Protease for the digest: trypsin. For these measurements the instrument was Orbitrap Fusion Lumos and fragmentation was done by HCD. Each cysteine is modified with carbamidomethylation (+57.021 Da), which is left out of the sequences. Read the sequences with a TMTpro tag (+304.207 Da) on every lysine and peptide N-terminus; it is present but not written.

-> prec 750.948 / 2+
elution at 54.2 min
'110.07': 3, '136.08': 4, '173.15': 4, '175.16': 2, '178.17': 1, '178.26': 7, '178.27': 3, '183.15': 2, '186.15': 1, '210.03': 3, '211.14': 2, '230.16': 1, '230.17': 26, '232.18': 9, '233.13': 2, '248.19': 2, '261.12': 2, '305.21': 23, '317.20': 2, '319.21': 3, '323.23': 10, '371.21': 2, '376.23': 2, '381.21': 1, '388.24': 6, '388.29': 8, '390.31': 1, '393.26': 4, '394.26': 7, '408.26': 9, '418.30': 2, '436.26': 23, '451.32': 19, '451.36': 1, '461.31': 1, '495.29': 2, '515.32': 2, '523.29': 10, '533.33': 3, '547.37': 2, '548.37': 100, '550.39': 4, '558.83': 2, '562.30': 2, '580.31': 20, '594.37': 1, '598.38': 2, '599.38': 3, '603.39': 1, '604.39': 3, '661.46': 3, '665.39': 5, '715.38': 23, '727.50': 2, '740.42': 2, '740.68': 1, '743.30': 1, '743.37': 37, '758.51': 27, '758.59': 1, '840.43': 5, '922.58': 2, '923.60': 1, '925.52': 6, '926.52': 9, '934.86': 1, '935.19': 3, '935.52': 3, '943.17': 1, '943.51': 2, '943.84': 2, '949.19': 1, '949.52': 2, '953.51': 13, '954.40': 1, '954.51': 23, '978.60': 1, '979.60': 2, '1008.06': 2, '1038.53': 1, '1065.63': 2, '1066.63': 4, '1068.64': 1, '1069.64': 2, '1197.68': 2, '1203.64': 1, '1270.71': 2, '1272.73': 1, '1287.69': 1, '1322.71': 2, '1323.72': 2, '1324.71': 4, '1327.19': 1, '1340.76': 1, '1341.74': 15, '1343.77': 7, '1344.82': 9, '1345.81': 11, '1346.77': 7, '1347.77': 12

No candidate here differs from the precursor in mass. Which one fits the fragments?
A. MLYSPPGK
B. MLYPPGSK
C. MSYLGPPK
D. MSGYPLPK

(D)
Matching the b and y ions to the spectrum gives 3 for A, 3 for B, 7 for C and 12 for D.

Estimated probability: 90%
Assignments: 136.08 = immonium Y, 183.15 = internal-PL-CO, 211.14 = internal-PL, 233.13 = internal-YP-CO, 261.12 = internal-YP, 305.21 = cleaved tag, 408.26 = a1, 436.26 = b1, 451.32 = y1, 495.29 = a2, 523.29 = b2, 548.37 = y2, 562.30 = b3-H2O, 580.31 = b3, 661.46 = y3, 715.38 = a4, 743.37 = b4, 758.51 = y4, 840.43 = b5, 925.52 = a6, 953.51 = b6, 978.60 = y6, 1065.63 = y7